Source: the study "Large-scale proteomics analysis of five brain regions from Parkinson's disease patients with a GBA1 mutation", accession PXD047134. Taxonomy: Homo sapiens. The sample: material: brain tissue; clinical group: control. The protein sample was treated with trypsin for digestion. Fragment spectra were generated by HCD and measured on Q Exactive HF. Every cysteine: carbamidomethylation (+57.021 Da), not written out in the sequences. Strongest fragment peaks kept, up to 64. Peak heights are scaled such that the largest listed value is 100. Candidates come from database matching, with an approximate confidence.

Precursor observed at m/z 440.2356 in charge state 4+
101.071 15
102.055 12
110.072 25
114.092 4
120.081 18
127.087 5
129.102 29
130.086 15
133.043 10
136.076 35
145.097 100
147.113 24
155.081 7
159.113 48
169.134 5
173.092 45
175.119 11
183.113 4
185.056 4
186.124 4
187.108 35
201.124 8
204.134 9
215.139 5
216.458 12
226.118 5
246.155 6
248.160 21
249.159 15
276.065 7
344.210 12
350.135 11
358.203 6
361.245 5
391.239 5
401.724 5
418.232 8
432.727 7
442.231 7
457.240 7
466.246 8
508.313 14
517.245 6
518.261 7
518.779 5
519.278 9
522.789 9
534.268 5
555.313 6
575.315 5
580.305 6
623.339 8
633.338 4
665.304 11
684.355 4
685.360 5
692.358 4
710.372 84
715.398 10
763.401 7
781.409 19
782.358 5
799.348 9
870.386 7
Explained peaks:
147.113: y1 +K
418.232: y4 +PSS
519.278: y5 +T
715.398: y7 +PV
358.203: y7++
518.779: y10++ +PSH
575.315: y11++ +L
187.108: b2 +SV
129.102: y1-H2O
130.086: y1-NH3
685.360: y13-H2O++
710.372: b14-H2O++
159.113: a2
633.338: PSHTLP internal
110.072: imm. H
Interpretation: SVPSHTLPSHPVTPSSK
Confidence in the match: 90%
Precursor error: +1.4 ppm
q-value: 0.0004
Protein: Rho guanine nucleotide exchange factor 7 (ARHGEF7, Q14155)
Protein positions: 591-607
Organism: Homo sapiens
Observed mass: 1756.913 Da
Order taken from the database: S1-V2, P3-T6, P8-H10, P11-V12, P14-S16